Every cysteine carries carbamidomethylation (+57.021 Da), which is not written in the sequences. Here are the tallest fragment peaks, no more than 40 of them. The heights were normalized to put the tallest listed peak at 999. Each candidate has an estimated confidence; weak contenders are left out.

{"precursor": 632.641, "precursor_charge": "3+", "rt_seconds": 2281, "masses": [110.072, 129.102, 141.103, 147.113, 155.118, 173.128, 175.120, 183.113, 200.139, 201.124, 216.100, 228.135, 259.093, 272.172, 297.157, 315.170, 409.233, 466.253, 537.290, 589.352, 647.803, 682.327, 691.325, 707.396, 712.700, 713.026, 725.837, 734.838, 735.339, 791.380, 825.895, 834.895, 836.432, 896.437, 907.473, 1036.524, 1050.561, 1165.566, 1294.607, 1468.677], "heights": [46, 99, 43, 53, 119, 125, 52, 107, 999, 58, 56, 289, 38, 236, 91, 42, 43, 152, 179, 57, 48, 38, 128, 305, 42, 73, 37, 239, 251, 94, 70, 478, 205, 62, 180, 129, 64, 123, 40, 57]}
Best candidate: NISLSSEEEAEGLAGHPR
Match confidence: 99%
Also possible: none found
PTMs: none
Elemental formula: C78H126N24O31
Theoretical neutral mass: 1894.9021 Da
Bonds covered: 15 of 17
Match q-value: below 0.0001
From protein: Rab-like protein 6 (Rabl6, Q5U3K5)
Location: 478-495
Order not fixed by the main ion series: N1-I2, G12-L13
Matched peaks:
- y1+, 175.120
- y2+, 272.172
- y3+, 409.233
- y4+, 466.253
- y5+, 537.290
- y7+, 707.396
- y8+, 836.432
- y9+, 907.473
- y10+, 1036.524
- y11+, 1165.566
- y12+, 1294.607
- y12++, 647.803
- y13++, 691.325
- y14+, 1468.677
- y14++, 734.838
- y15++, 791.380
- y16++, 834.895
- b2+, 228.135
- b3+, 315.170
- y13-H2O++, 682.327
- y14-H2O++, 725.837
- y16-H2O++, 825.895
- b3-H2O+, 297.157
- a2+, 200.139
- int(IS-CO), 173.128
- int(IS-H2O), 183.113
- int(IS), 201.124
- int(EE), 259.093
- imm(H), 110.072
- y14++ isotope, 735.339

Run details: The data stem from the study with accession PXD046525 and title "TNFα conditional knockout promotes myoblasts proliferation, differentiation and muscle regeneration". Sample organism: Mus musculus. Proteins were proteolysed with trypsin. Note that the data were acquired on Orbitrap Exploris 480 with HCD fragmentation.